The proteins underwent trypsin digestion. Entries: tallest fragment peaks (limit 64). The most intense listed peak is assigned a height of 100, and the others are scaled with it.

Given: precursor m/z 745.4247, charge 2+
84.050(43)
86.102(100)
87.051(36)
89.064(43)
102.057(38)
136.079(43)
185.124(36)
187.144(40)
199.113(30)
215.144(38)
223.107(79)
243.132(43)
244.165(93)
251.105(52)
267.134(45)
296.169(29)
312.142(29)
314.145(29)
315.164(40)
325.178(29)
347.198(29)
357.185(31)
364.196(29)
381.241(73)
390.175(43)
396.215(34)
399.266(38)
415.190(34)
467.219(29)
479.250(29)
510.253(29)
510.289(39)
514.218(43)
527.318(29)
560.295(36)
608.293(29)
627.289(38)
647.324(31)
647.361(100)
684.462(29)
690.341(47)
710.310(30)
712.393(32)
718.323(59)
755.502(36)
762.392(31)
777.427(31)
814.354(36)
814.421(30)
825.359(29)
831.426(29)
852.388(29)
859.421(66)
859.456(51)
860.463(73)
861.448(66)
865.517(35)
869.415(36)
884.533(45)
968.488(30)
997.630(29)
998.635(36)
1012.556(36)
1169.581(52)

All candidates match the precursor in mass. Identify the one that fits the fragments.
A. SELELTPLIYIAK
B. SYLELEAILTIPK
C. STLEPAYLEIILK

The answer is B.

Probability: 90%
Annotated peaks:
| m/z | ion |
|---|---|
| 244.165 | y2 |
| 684.462 | y6 |
| 755.502 | y7 |
| 884.533 | y8 |
| 997.630 | y9 |
| 251.105 | b2 |
| 223.107 | a2 |
| 136.079 | imm Y |
| 998.635 | y9 13C |